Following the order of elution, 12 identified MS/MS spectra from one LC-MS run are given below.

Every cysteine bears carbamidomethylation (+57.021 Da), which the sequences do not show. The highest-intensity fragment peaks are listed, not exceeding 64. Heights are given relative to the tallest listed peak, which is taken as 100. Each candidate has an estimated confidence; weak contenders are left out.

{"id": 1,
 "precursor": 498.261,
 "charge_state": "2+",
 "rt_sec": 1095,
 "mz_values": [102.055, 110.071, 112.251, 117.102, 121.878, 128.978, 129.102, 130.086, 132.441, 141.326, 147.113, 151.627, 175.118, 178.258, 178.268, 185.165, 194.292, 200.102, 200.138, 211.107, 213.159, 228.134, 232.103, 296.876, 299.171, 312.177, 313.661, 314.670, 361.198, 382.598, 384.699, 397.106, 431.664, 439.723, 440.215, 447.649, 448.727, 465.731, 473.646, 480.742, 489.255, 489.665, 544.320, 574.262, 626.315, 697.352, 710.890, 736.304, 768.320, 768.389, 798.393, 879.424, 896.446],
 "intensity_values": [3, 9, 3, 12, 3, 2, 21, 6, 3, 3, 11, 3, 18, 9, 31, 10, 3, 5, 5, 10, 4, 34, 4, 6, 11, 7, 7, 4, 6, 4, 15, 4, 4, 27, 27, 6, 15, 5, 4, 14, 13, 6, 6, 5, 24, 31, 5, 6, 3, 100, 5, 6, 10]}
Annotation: {"y1 +R": 175.118, "y2 +W": 361.198, "y3 +Q": 489.255, "y4 +H": 626.315, "y4 2+": 313.661, "y5 +A": 697.352, "y6 +A": 768.389, "y6 2+": 384.699, "y7 +Q": 896.446, "y7 2+": 448.727, "b2 +VQ": 228.134, "b3 +A": 299.171, "y7-NH3": 879.424, "y7-NH3 2+": 440.215, "b2-NH3": 211.107, "a2": 200.138, "int(QA)": 200.102, "imm H": 110.071}
Suggested sequence: VQAAHQWR [99%]

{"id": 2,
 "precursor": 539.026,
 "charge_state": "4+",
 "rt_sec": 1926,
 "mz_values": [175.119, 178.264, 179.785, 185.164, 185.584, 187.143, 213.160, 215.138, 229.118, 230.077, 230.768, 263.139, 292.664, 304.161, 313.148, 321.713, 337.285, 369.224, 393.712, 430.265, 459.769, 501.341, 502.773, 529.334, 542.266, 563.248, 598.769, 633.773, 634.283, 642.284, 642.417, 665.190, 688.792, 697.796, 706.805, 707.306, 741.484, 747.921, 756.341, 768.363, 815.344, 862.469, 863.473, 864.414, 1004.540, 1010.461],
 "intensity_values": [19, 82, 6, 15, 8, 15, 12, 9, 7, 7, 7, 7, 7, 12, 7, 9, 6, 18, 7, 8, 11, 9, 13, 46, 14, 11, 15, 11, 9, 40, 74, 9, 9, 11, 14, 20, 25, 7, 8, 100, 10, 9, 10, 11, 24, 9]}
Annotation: {"y1 +R": 175.119, "y2 +E": 304.161, "y4 +TH": 542.266, "y6 +PE": 768.363, "y8 +NQ": 1010.461, "y9 2+ +D": 563.248, "y10 2+ +A": 598.769, "y11 2+ +S": 642.284, "y12 2+ +E": 706.805, "y13 2+ +V": 756.341, "b4": 430.265, "b5 +V": 529.334, "b6 +I": 642.417, "b6 2+": 321.713, "b7 +V": 741.484, "y11-NH3 2+": 633.773, "y12-H2O 2+": 697.796, "a5": 501.341, "int(LV-CO)": 185.164, "int(LV)": 213.160, "int(VE)": 229.118, "int(DN)": 230.077, "y12 2+ isotope": 707.306}
Suggested sequence: KTSLVIVESADNQPETHER [99%]

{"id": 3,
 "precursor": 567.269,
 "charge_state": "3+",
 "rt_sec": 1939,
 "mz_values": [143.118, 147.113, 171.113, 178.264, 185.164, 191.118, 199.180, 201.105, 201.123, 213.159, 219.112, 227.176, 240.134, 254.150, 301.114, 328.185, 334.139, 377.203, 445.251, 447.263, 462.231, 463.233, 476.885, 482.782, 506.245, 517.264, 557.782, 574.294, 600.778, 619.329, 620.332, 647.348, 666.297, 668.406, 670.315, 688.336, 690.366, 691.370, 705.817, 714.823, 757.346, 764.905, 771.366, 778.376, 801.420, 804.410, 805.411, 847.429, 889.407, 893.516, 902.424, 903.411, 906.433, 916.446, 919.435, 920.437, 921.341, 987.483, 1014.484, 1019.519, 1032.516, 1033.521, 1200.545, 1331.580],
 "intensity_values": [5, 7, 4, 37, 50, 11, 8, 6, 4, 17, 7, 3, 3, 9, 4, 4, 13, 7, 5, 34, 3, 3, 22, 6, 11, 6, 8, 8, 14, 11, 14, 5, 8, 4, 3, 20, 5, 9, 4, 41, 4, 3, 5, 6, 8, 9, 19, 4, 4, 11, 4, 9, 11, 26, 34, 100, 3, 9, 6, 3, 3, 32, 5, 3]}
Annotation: {"y1 +K": 147.113, "y5": 670.315, "y6 +S": 757.346, "y9 +GSI": 1014.484, "y11 +GE": 1200.545, "y11 2+": 600.778, "y12 +M": 1331.580, "y12 2+": 666.297, "y13 2+ +P": 714.823, "y13 3+": 476.885, "y14 2+ +L": 771.366, "y13-H2O 2+": 705.817, "b3-H2O": 254.150}
Suggested sequence: ASLPMGEGSISHEEQK [90%]
Probable second peptide in the scan: VLDNAIETEK, 2+, precursor 566.30. Ions: b2 213.159, b3 328.185, y3 377.203, y4 506.245, y5 619.329, y6 690.366, y7 804.410, y8 919.435, y9 1032.516

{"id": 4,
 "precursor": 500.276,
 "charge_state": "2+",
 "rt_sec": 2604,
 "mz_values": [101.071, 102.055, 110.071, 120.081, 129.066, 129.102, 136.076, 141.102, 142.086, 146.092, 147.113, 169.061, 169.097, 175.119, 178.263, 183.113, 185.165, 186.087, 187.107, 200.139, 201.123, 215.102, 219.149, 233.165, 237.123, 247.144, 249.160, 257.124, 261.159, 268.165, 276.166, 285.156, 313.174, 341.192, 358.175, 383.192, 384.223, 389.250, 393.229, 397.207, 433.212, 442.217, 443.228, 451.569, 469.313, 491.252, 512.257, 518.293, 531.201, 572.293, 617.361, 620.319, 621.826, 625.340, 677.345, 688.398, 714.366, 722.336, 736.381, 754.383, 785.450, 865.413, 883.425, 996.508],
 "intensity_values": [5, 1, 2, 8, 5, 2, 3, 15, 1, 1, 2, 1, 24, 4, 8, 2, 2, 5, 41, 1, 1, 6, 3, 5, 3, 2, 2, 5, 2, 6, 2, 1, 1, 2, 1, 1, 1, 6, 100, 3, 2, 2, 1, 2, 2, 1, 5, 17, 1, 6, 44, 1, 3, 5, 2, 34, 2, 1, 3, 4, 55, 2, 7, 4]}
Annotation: {"y1 +R": 175.119, "y2 +T": 276.166, "y3 +I": 389.250, "y4 +E": 518.293, "y5 +V": 617.361, "y6 +A": 688.398, "y7 +P": 785.450, "y7 2+": 393.229, "b2 +DV": 215.102, "b4 +PA": 383.192, "y7-H2O 2+": 384.223, "a2": 187.107, "int(PA-CO)": 141.102, "int(PA)": 169.097, "int(VPA)": 268.165, "int(PAVE)": 397.207, "imm E": 102.055}
Suggested sequence: DVPAVEITR [99%]

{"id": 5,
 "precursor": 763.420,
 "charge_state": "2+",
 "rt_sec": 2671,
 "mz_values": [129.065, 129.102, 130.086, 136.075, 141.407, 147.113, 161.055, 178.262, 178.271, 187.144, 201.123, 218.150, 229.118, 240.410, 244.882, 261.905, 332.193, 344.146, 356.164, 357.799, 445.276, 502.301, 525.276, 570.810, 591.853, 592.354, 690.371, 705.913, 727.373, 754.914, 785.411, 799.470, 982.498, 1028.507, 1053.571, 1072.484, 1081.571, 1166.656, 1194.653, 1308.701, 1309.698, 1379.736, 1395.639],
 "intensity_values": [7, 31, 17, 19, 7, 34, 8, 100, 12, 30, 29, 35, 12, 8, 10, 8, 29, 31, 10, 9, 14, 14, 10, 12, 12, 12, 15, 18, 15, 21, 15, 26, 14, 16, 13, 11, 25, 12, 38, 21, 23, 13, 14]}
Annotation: {"y1 +K": 147.113, "y2 +A": 218.150, "y3 +N": 332.193, "y4 +L": 445.276, "y8": 799.470, "y11 2+ +INR": 591.853, "y13 2+ +LD": 705.913, "b2 +DL": 229.118, "b3 +D": 344.146, "b6 +INR": 727.373, "b9 +PGT": 982.498, "b10 +V": 1081.571, "b11 +L": 1194.653, "b12 +N": 1308.701, "b13 +A": 1379.736, "b13 2+": 690.371, "y1-H2O": 129.102, "y1-NH3": 130.086, "a2": 201.123, "a10": 1053.571, "a11": 1166.656, "p-NH3 2+": 754.914, "y11 2+ isotope": 592.354, "b12 isotope": 1309.698}
Suggested sequence: DLDINRPGTVLNAK [99%]

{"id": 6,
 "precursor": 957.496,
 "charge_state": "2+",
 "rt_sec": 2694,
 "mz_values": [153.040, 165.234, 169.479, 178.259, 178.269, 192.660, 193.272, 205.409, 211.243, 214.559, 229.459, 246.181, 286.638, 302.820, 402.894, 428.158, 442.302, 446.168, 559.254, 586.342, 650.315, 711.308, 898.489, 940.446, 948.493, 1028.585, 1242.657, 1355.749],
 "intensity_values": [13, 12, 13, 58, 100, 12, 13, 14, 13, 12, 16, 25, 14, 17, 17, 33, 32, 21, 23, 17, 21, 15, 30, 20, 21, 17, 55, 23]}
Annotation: {"y2 +VK": 246.181, "y4 +PV": 442.302, "y8": 898.489, "y11 +SEK": 1242.657, "y12 +I": 1355.749, "b4": 446.168, "b5 +L": 559.254, "b4-H2O": 428.158, "p-H2O 2+": 948.493}
Suggested sequence: EGMQLISEKPETEPVVK [90%]

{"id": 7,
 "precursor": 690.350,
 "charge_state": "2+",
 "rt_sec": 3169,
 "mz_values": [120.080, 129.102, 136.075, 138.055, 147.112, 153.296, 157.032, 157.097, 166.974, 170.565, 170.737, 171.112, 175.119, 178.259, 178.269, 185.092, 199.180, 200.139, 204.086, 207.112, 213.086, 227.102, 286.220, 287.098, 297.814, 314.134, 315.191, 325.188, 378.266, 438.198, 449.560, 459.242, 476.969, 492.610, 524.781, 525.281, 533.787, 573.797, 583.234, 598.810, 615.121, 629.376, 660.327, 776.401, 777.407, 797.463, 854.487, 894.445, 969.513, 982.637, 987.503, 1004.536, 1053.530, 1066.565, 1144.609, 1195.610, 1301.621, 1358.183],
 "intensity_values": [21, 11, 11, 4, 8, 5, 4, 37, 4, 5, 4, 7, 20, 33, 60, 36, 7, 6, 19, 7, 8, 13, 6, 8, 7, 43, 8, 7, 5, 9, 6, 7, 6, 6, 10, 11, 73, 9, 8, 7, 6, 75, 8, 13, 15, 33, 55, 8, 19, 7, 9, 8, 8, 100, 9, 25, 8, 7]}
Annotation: {"y1 +R": 175.119, "y5": 629.376, "y7 +PA": 797.463, "y8 +G": 854.487, "y9 +D": 969.513, "y10 +P": 1066.565, "y10 2+": 533.787, "y11 +E": 1195.610, "b2 +SP": 185.092, "b3 +E": 314.134, "b6 +PDG": 583.234, "y10-H2O 2+": 524.781, "a2": 157.097, "int(PD)": 213.086, "int(PE)": 227.102, "int(PDGPA)": 438.198, "imm F": 120.080, "y10-H2O 2+ isotope": 525.281}
Suggested sequence: SPEPDGPAPPFLR [99%]

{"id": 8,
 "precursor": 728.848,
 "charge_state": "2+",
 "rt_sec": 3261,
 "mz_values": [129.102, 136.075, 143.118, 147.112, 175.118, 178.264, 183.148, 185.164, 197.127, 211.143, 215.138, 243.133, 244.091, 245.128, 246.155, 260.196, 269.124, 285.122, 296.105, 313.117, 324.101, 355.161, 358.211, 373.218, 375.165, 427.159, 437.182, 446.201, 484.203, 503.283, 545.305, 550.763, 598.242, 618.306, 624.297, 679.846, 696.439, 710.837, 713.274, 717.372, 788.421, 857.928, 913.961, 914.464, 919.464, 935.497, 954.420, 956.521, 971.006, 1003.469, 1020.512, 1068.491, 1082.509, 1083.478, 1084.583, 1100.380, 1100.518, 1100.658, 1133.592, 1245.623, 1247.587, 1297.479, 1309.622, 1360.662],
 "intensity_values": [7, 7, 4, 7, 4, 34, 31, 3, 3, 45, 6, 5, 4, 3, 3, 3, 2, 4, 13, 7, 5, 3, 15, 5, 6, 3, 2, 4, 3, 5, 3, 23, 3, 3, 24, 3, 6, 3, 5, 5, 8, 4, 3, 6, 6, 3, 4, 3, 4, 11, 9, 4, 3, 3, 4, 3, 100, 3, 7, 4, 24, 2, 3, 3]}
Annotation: {"y1 +R": 175.118, "y2 +A": 246.155, "y7": 788.421, "y8 +M": 919.464, "y9 +T": 1020.512, "y10 +L": 1133.592, "b2 +CY": 324.101, "b3 +L": 437.182, "a2": 296.105, "imm Y": 136.075}
Suggested sequence: CYLTMTQALEAR [90%]

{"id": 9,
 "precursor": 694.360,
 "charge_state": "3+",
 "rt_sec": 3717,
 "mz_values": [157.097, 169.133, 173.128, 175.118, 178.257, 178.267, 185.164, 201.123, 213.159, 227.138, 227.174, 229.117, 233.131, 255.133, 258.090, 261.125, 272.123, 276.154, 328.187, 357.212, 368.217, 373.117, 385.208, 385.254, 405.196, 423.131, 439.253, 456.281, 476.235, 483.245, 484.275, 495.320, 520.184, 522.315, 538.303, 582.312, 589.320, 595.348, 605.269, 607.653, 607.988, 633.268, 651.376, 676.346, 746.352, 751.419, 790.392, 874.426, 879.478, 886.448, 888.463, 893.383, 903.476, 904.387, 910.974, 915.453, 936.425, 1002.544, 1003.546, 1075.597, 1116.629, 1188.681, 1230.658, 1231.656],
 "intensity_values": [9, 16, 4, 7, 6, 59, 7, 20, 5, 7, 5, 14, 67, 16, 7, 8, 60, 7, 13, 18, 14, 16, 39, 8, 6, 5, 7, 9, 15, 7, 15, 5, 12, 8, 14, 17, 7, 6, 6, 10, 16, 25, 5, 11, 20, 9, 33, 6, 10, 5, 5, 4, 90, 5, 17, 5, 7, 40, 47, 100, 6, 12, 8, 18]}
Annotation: {"y1 +R": 175.118, "y3 +PI": 385.254, "y4 +H": 522.315, "y6 +TQ": 751.419, "y7 +Q": 879.478, "y9 +PV": 1075.597, "y9 2+": 538.303, "y10 +I": 1188.681, "y15 2+": 910.974, "y15 3+": 607.653, "b2 +M(ox)I": 261.125, "b7": 893.383, "a2": 233.131, "int(PCD)": 373.117, "int(CDF)": 423.131, "int(PCDF)": 520.184, "int(PCDFL)": 633.268, "int(PCDFLI)": 746.352, "y15 3+ isotope": 607.988}
Suggested sequence: M(ox)IPCDFLIPVQTQHPIR [99%]

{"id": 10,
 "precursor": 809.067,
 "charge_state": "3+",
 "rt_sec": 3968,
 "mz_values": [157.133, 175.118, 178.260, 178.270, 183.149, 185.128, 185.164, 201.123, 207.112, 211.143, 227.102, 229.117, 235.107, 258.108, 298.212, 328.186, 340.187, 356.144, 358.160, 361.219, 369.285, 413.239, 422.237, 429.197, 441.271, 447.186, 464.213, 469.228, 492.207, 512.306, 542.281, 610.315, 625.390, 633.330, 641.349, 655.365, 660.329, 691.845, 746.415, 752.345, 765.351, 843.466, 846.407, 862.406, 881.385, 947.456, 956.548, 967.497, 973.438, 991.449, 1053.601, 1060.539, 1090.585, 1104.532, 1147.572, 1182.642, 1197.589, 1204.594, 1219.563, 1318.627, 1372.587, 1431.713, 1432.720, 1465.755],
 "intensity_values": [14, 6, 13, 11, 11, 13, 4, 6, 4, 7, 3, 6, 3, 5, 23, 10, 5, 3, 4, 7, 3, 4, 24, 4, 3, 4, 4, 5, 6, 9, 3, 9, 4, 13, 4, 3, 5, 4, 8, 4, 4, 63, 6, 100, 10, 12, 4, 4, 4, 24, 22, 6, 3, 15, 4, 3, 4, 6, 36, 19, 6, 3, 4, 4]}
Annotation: {"y1 +R": 175.118, "y3 +SV": 361.219, "y6 +GNT": 633.330, "y7 +L": 746.415, "y8 +P": 843.466, "y8 2+": 422.237, "y9 +L": 956.548, "y10 +P": 1053.601, "y11 +E": 1182.642, "y14 +GPE": 1465.755, "y18 2+": 967.497, "b3 +GAE": 258.108, "b5 +YA": 492.207, "b13": 1372.587, "a5": 464.213, "int(PLE)": 340.187, "int(PEE)": 356.144, "int(LEEG)": 429.197, "int(PLEE)": 469.228}
Suggested sequence: GAEYAPLEEGPEEPLPLGNTSVR [99%]
Probable second peptide in the scan: AILVDLEPGTMDSVR, 2+, precursor 808.42. Ions: b2 185.128, b3 298.212, b5 512.306, b6 625.390, y7 765.351, y8 862.406, y9 991.449, y10 1104.532, y11 1219.563, y12 1318.627, y13 1431.713

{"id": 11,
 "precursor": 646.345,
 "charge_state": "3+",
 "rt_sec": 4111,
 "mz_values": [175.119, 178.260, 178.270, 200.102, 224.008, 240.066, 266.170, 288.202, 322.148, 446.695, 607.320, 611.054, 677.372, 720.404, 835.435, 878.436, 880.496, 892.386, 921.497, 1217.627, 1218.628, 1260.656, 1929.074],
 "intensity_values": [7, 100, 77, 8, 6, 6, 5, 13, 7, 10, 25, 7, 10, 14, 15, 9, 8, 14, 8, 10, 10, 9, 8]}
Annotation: {"y1 +R": 175.119, "y2 +L": 288.202, "y5 +FGD": 607.320, "y6 +I": 720.404, "y7 +D": 835.435, "y12": 1260.656, "b3 +AGA": 200.102, "b8": 677.372, "b14": 1217.627, "b14 isotope": 1218.628}
Suggested sequence: AGAVGAHLPASGLDIFGDLR [90%]

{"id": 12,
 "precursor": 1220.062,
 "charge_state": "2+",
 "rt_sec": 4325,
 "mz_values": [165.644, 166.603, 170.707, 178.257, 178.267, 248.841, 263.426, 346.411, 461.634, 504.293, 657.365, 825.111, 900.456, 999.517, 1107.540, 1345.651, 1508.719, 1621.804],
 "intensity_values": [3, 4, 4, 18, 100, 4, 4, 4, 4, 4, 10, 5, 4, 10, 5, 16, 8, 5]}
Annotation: {"y6": 657.365, "y8 +EN": 900.456, "y9 +V": 999.517, "y12 +SCV": 1345.651, "y13 +Y": 1508.719, "y14 +L": 1621.804}
Suggested sequence: VLMEDDDLYSCVVENPISQGR [90%]

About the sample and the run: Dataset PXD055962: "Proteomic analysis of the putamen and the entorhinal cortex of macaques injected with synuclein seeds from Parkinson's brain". Conditions of this sample: organism: Papio (baboon). Cleavage enzyme: trypsin. Instrument = Orbitrap Fusion Lumos; fragmentation = HCD.